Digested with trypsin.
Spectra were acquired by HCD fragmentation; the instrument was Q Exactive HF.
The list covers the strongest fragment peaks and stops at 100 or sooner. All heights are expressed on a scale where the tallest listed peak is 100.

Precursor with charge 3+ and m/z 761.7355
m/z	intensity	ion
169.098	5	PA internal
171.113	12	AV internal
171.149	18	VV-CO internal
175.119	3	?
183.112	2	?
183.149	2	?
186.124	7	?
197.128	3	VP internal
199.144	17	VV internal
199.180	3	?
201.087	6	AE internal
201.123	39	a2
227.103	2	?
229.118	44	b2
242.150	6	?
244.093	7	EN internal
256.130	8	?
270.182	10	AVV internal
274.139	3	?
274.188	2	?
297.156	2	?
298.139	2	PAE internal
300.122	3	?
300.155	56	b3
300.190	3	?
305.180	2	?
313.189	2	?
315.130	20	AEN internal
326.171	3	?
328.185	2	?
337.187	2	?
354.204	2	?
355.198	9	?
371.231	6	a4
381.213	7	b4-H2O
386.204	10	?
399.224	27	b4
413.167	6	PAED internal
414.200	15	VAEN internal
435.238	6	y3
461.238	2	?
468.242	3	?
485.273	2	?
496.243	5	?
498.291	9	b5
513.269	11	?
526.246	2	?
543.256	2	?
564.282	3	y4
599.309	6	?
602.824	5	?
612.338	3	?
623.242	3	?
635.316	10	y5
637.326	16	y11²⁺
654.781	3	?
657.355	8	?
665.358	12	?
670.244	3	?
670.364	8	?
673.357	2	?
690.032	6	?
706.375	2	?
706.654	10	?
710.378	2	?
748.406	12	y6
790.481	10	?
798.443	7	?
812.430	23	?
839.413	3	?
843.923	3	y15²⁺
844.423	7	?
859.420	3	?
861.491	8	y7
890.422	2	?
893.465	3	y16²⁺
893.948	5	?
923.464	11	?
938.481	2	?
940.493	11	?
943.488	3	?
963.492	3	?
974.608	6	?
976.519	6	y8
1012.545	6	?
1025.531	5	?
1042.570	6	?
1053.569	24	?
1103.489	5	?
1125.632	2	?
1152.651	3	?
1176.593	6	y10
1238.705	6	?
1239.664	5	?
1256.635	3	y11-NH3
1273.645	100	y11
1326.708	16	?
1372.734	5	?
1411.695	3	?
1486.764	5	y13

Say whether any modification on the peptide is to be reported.
Yes. Modification(s): carbamidomethylation on C19.

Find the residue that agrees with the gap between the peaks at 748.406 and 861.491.
The gap equals 113.085 and corresponds to leucine or isoleucine (L/I), which has a residue mass of 113.084.

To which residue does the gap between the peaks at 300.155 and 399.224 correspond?
Gap: 99.069 | Match: valine (V) | Residue mass: 99.068

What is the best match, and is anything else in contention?
DIAVVVAENVPAEDILAEC(+57.02)KK
Confidence in the match: near certain, 99%

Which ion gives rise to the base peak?
The ion y11 gives the peak at m/z 1273.645; it corresponds to the last 11 residues (PAEDILAECKK), charge 1+.

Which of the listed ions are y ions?
y3, y4, y5, y6, y7, y8, y10, y11, y13, y15 and y16.